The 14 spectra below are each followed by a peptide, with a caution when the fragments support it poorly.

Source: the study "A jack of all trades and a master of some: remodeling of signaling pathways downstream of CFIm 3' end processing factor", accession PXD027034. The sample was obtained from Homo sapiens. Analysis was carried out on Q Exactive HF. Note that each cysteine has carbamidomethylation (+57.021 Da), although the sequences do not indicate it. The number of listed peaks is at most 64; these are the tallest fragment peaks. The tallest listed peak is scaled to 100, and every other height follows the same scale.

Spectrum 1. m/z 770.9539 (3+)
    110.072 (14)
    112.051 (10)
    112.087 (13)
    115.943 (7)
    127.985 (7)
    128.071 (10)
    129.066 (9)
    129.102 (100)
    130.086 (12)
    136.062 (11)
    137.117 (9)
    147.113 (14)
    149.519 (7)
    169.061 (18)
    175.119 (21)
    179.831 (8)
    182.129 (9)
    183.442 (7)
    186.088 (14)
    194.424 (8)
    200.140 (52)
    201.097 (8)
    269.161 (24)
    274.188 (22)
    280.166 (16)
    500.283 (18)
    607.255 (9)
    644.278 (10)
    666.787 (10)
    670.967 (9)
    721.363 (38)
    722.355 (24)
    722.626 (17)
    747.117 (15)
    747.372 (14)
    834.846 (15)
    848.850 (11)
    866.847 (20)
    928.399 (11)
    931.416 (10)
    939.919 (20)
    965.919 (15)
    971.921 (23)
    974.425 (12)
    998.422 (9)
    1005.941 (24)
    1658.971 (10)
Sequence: none found

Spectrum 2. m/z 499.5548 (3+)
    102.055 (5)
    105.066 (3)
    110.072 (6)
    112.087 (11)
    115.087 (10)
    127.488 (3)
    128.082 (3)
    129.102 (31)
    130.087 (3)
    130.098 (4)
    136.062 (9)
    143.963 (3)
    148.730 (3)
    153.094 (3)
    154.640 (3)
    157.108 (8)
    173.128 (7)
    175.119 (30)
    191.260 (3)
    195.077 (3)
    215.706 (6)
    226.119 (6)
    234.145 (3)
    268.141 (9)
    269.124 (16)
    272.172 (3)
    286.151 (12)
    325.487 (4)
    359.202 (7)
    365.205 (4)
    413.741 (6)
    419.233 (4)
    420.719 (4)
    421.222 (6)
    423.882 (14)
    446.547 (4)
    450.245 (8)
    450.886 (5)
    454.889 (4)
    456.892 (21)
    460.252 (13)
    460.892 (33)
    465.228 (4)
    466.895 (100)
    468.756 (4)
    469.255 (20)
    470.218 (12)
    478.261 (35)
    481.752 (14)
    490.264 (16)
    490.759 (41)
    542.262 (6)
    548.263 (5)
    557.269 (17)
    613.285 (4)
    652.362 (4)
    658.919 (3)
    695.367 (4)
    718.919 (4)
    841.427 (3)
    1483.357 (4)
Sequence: ERPS(+79.97)SREDTPSR
Confidence: 75%
Also possible: ERPSS(+79.97)REDTPSR (prob. 15%)
The fragments leave the site open.
Explained peaks for the first candidate:
- y(1), 175.119
- y(3), 359.202
- y(4), 460.252
- b(2), 286.151
- y(1)-H2O, 157.108
- y(5)-H2O, 557.269
- y(8)-H2O++, 465.228
- b(2)-H2O, 268.141
- b(2)-NH3, 269.124
- b(3)-H2O, 365.205
- b(6)-H3PO4, 695.367
- b(8)-H3PO4++, 470.218
- a(1), 102.055
- precursor-H3PO4+++, 466.895
- immonium R-NH3, 112.087

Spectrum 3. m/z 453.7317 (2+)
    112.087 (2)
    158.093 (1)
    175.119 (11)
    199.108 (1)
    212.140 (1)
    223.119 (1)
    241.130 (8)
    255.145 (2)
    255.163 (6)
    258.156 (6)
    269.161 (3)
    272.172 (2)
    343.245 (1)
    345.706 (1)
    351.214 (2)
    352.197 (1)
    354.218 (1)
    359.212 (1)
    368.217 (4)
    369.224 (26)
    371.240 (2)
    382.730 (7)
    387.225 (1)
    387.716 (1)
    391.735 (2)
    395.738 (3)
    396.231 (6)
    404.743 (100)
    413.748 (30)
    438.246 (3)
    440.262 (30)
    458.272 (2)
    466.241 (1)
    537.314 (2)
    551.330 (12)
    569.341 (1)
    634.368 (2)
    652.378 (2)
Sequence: unassigned

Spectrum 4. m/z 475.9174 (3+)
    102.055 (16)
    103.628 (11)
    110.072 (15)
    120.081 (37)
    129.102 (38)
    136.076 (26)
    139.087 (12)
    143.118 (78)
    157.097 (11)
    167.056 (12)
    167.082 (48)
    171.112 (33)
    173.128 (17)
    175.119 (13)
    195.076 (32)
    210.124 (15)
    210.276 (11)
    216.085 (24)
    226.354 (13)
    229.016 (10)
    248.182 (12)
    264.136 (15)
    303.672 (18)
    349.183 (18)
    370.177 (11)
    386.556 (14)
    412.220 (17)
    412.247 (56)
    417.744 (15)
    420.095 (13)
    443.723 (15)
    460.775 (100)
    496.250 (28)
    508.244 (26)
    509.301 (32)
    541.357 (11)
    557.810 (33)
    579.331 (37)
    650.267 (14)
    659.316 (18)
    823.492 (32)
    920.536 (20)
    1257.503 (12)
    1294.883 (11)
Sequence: unknown

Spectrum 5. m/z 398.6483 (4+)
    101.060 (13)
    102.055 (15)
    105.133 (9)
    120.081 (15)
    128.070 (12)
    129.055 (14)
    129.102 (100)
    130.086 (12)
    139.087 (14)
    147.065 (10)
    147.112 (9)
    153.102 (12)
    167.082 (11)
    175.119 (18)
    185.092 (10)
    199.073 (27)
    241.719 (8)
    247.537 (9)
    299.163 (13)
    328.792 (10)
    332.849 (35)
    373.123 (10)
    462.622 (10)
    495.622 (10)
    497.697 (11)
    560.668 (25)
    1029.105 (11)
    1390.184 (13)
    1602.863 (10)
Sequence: unknown

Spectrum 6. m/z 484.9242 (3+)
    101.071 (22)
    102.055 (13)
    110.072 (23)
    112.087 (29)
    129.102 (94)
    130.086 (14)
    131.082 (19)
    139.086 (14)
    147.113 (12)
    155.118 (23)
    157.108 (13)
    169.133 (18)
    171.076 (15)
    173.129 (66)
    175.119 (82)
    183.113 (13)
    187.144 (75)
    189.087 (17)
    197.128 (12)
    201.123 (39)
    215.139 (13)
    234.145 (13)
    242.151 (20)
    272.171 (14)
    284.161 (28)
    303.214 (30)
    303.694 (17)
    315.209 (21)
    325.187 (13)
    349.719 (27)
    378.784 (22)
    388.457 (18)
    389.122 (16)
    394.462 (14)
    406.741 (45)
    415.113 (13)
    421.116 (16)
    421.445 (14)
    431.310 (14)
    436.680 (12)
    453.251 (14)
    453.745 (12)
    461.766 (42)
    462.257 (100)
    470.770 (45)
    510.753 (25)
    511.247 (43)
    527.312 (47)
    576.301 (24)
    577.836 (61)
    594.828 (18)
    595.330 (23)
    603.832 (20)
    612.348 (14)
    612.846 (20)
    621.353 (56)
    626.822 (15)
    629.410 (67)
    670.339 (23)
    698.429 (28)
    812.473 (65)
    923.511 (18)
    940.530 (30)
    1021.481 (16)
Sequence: LSTIQNS(+79.97)PTKKR
Confidence: 99%
Explained peaks:
- y(1), 175.119
- y(2), 303.214
- y(3), 431.310
- y(5), 629.410
- y(5)++, 315.209
- y(9)++, 576.301
- y(10)++, 626.822
- y(11)++, 670.339
- b(2), 201.123
- y(1)-H2O, 157.108
- y(6)-H3PO4, 698.429
- y(6)-H3PO4++, 349.719
- y(7)-H3PO4, 812.473
- y(7)-H3PO4++, 406.741
- y(8)-H3PO4, 940.530
- y(8)-NH3, 1021.481
- y(8)-H3PO4++, 470.770
- y(8)-H2O++, 510.753
- y(8)-NH3++, 511.247
- y(9)-H3PO4++, 527.312
- y(10)-H3PO4++, 577.836
- y(11)-H3PO4++, 621.353
- b(2)-H2O, 183.113
- b(3)-H2O, 284.161
- a(2), 173.129
- internal-ST-H2O, 171.076
- internal-TI-CO, 187.144
- internal-ST, 189.087
- internal-TI-H2O, 197.128
- internal-TI, 215.139
- internal-IQ, 242.151
- immonium Q, 101.071
- immonium R-NH3, 112.087

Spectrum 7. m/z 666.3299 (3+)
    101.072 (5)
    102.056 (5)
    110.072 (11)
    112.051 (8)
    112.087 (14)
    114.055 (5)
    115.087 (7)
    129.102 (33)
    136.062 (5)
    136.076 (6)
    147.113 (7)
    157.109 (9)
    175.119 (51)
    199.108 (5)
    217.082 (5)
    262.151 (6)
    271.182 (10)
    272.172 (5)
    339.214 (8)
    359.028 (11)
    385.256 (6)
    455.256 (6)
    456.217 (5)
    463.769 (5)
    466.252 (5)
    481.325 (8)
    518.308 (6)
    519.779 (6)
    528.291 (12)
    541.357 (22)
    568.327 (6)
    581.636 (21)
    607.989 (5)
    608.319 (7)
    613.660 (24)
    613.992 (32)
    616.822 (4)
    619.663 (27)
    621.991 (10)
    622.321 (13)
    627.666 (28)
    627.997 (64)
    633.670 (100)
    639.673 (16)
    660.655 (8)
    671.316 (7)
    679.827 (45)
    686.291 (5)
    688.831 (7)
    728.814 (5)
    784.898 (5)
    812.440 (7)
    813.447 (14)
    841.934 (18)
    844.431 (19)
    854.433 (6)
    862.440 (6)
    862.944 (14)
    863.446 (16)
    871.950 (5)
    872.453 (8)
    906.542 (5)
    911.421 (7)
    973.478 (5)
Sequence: RIS(+79.97)YVQDENRDPIRR
Confidence: 99%
Explained peaks:
- y(1), 175.119
- y(4), 541.357
- y(4)++, 271.182
- y(7)++, 463.769
- y(8)++, 528.291
- b(11)++, 728.814
- y(1)-H2O, 157.109
- y(7)-NH3++, 455.256
- y(8)-NH3++, 519.779
- y(14)-H3PO4++, 871.950
- b(3)-H3PO4, 339.214
- b(7)-H3PO4, 844.431
- b(8)-H3PO4, 973.478
- b(10)-H3PO4++, 622.321
- b(11)-H3PO4++, 679.827
- b(13)-H3PO4++, 784.898
- b(14)-H3PO4++, 862.944
- precursor-H3PO4+++, 633.670
- precursor-NH3+++, 660.655
- immonium Q, 101.072
- immonium E, 102.056
- immonium R-NH3, 112.087
- immonium Y, 136.076
- b(14)-H3PO4++ iso1, 863.446
- y(14)-H3PO4++ iso1, 872.453

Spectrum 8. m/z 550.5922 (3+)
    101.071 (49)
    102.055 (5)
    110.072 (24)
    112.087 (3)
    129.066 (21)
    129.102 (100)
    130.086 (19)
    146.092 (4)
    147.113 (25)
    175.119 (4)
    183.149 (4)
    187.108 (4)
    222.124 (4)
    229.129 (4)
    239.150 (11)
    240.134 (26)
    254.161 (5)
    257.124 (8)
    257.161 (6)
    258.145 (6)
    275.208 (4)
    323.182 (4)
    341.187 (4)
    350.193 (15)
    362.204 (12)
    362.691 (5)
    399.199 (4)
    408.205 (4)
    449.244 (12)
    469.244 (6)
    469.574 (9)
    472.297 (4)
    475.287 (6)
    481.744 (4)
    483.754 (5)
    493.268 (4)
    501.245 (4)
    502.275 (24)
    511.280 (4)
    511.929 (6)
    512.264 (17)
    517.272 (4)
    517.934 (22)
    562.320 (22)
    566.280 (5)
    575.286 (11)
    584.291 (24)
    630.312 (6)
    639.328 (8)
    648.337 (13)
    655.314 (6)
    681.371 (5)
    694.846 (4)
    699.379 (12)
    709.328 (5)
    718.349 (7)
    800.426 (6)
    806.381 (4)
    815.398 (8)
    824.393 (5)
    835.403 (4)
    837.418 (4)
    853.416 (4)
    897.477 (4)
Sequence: GAQKGSGS(+79.97)PTHSLSQK
Confidence: 98%
Explained peaks:
- y(1), 147.113
- y(3), 362.204
- y(4), 475.287
- y(5), 562.320
- y(6), 699.379
- y(6)++, 350.193
- y(7), 800.426
- y(8), 897.477
- y(8)++, 449.244
- b(2), 129.066
- b(3), 257.124
- y(1)-H2O, 129.102
- y(1)-NH3, 130.086
- y(2)-H2O, 257.161
- y(2)-NH3, 258.145
- y(6)-H2O, 681.371
- y(6)-H2O++, 341.187
- y(9)-H3PO4++, 483.754
- y(12)-H3PO4++, 584.291
- y(13)-H3PO4++, 648.337
- b(8)-H3PO4, 655.314
- b(10)-H3PO4, 853.416
- a(2), 101.071
- a(3), 229.129
- precursor-H3PO4+++, 517.934
- immonium H, 110.072

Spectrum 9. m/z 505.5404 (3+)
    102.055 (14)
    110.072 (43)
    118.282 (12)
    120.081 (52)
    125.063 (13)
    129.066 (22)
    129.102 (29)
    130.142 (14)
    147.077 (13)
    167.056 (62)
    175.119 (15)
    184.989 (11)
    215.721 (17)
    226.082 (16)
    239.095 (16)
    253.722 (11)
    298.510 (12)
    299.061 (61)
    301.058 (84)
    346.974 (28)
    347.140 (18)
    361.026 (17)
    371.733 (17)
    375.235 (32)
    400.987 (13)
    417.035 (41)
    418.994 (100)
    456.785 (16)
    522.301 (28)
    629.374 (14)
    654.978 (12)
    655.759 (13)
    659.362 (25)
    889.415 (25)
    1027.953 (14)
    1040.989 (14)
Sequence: no confident match

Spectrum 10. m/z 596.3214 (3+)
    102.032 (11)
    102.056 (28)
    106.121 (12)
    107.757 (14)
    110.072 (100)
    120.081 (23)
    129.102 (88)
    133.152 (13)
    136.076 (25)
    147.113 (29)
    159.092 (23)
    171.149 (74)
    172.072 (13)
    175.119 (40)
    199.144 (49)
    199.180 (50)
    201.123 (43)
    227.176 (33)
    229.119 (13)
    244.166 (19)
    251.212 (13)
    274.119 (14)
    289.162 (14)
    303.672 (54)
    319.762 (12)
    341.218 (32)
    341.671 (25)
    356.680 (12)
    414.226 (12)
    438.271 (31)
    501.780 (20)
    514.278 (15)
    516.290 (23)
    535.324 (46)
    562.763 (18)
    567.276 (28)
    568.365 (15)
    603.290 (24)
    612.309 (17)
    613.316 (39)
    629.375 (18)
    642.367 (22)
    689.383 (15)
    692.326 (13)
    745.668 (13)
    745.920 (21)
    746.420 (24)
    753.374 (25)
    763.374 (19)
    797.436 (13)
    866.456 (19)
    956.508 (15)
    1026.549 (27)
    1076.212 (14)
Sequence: VVITQS(+79.97)PGKYVPPPPK
Confidence: 85%
Also possible: VVIT(+79.97)QSPGKYVPPPPK (prob. 15%)
The fragments leave the site open.
Explained peaks for the first candidate:
- y(1), 147.113
- y(2), 244.166
- y(3), 341.218
- y(4), 438.271
- y(5), 535.324
- b(2), 199.144
- y(1)-H2O, 129.102
- y(13)-H3PO4++, 689.383
- y(14)-H3PO4++, 745.920
- a(2), 171.149
- internal-PGKYVP, 642.367
- immonium Y, 136.076
- y(14)-H3PO4++ iso1, 746.420

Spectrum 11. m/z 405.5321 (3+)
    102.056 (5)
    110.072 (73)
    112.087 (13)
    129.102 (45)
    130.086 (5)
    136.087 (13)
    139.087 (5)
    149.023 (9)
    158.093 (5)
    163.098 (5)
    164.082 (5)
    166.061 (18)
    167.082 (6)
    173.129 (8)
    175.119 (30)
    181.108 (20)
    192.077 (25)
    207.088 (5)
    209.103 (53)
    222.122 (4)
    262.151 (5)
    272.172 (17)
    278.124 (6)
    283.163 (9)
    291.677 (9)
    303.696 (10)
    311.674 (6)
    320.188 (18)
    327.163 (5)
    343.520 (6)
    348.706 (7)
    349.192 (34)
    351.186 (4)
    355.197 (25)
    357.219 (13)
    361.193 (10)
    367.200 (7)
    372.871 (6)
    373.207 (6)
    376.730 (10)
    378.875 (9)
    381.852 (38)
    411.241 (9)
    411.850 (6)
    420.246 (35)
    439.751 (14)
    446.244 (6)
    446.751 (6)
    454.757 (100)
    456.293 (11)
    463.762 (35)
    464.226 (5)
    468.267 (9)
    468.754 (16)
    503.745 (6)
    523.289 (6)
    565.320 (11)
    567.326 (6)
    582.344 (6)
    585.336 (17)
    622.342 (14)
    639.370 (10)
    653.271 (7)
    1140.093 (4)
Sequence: AHS(+79.97)SLGPGRPR
Confidence: 85%
Also possible: AHSS(+79.97)LGPGRPR (prob. 15%)
The fragments leave the site open.
Explained peaks for the first candidate:
- y(1), 175.119
- y(2), 272.172
- y(5), 582.344
- y(5)++, 291.677
- y(6), 639.370
- y(6)++, 320.188
- y(7)++, 376.730
- y(8)++, 420.246
- y(9)++, 503.745
- y(10)+++, 381.852
- b(2), 209.103
- y(1)-NH3, 158.093
- y(4)-NH3, 468.267
- y(5)-NH3, 565.320
- y(5)-NH3++, 283.163
- y(6)-NH3, 622.342
- y(6)-NH3++, 311.674
- y(9)-H3PO4++, 454.757
- y(10)-H3PO4++, 523.289
- b(3)-H3PO4, 278.124
- a(2), 181.108
- precursor-H3PO4+++, 372.871
- internal-SLGP, 355.197
- immonium H, 110.072
- immonium R-NH3, 112.087
- precursor-H3PO4+++ iso1, 373.207

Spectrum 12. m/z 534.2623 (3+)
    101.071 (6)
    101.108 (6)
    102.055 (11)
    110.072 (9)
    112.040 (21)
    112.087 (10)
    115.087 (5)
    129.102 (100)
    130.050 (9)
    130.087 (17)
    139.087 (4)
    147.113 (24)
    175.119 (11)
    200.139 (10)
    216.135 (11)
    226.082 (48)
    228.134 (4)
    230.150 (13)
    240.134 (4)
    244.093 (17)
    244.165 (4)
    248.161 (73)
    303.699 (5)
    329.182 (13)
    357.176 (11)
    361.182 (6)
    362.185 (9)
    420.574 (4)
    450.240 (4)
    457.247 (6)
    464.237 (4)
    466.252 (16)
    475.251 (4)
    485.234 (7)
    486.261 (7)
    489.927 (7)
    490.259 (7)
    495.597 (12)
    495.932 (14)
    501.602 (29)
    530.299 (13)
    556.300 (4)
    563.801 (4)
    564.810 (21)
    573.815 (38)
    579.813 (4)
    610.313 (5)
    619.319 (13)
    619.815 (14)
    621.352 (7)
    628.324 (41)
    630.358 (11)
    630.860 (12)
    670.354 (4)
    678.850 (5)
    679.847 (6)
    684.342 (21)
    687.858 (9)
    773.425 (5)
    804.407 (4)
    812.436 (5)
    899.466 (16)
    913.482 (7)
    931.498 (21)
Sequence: (+42.01)-SNLSKGTGS(+79.97)RKDTK
Confidence: 70%
Also possible: (+42.01)-SNLSKGT(+79.97)GSRKDTK (prob. 25%)
The fragments leave the site open.
Explained peaks for the first candidate:
- y(1), 147.113
- y(2), 248.161
- b(1), 130.050
- b(2), 244.093
- b(3), 357.176
- y(1)-H2O, 129.102
- y(1)-NH3, 130.087
- y(2)-H2O, 230.150
- y(5)-NH3, 630.358
- y(7)-H3PO4, 773.425
- y(9)-H3PO4, 931.498
- y(9)-H3PO4++, 466.252
- y(10)-H3PO4++, 530.299
- y(11)-H3PO4++, 573.815
- b(2)-H2O, 226.082
- b(12)-H3PO4++, 628.324
- b(13)-H3PO4++, 678.850
- a(1), 102.055
- a(3), 329.182
- precursor-H3PO4+++, 501.602
- internal-NL-CO, 200.139
- internal-SK, 216.135
- internal-NL, 228.134
- immonium K, 101.108
- immonium R-NH3, 112.087

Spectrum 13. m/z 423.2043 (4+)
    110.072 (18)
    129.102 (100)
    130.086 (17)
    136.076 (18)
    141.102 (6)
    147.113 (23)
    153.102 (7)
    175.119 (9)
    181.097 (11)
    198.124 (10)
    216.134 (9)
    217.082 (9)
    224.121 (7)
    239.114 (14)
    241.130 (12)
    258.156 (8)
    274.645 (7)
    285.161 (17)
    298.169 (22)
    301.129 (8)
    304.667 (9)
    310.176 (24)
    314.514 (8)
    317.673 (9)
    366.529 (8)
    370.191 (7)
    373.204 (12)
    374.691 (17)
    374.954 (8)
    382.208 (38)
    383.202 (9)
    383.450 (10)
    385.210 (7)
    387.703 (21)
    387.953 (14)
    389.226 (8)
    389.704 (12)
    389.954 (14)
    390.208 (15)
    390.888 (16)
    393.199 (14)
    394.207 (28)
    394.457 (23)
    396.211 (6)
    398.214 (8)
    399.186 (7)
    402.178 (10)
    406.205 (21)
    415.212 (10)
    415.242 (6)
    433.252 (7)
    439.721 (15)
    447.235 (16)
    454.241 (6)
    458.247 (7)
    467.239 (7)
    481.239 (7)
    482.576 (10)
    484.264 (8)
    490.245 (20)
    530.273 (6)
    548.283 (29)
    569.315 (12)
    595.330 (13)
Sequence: TRGT(+79.97)SKTDSKTHYK
Confidence: 45%
Also possible: TRGTS(+79.97)KTDSKTHYK (prob. 30%); TRGTSKT(+79.97)DSKTHYK (prob. 10%); T(+79.97)RGTSKTDSKTHYK (prob. 5%)
The fragments leave the site open.
Explained peaks for the first candidate:
- y(1), 147.113
- y(2), 310.176
- y(3), 447.235
- y(3)++, 224.121
- y(4), 548.283
- y(4)++, 274.645
- y(6)++, 382.208
- y(7)++, 439.721
- y(8)++, 490.245
- b(2), 258.156
- y(1)-H2O, 129.102
- y(1)-NH3, 130.086
- y(4)-H2O, 530.273
- y(6)-H2O++, 373.204
- y(8)-H2O++, 481.239
- b(2)-NH3, 241.130
- b(4)-H3PO4, 398.214
- b(8)-H3PO4++, 415.212
- internal-THY, 402.178
- internal-SKTH, 454.241
- immonium H, 110.072
- immonium Y, 136.076

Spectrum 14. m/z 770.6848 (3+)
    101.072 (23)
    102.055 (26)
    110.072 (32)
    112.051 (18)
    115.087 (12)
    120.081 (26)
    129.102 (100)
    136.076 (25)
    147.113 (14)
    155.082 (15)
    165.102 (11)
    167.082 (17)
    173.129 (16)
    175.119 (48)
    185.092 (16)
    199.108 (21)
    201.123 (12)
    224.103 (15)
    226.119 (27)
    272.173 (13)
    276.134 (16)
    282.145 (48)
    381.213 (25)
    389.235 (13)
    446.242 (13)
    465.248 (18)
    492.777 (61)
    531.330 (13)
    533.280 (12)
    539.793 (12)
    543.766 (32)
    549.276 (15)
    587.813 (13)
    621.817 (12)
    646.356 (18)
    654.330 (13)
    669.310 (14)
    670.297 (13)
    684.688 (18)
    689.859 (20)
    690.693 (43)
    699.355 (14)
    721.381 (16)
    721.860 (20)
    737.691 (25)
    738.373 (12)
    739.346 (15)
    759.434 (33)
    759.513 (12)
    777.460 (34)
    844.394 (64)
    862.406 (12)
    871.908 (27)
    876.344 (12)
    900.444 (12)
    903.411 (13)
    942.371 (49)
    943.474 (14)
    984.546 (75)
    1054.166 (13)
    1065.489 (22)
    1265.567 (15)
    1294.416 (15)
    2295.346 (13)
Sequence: no reliable match